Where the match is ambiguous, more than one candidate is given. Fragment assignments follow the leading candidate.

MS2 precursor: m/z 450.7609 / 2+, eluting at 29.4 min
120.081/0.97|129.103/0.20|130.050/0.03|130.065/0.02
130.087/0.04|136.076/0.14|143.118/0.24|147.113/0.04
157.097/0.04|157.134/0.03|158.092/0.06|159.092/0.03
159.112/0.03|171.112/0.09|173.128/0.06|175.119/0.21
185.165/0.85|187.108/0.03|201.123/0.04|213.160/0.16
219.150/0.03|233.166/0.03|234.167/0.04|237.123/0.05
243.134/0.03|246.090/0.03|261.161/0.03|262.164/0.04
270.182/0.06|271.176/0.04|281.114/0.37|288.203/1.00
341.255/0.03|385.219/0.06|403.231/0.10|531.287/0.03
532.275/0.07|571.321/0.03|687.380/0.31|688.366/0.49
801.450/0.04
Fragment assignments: y1 +R 175.12, y2 +L 288.20, y3 +N[Deamidated] 403.23, y4 +E 532.28, y6 +GV 688.37, y7 +I 801.45, b2 +VI 213.16, b3 +G 270.18, y1-NH3 158.09, y2-NH3 271.18, y3-H2O 385.22, a2 185.17, internal-GV-CO 129.10, internal-IG-CO 143.12, internal-GV 157.10, internal-IG 171.11
Sequences that fit: {"VIGVEN[Deamidated]LR": "very strong"}
Mods: deamidation on N6 | Molecular formula: C39H69N11O13 | Monoisotopic mass: 899.5076 Da | Error: -0.4 ppm | Backbone bonds with an ion: 7 of 7 | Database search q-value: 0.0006 | Residues the ladder does not order: none

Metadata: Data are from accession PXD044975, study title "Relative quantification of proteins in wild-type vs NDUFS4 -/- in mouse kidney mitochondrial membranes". Species: Mus musculus. Recorded for this sample: material: kidney mitochondrial membranes; genotype: Ndufs4 knockout (-/-); health: Leigh syndrome model; time: age 4-5 weeks. The protein sample was treated with trypsin for digestion. Mass spectrometer Q Exactive HF, fragmentation HCD.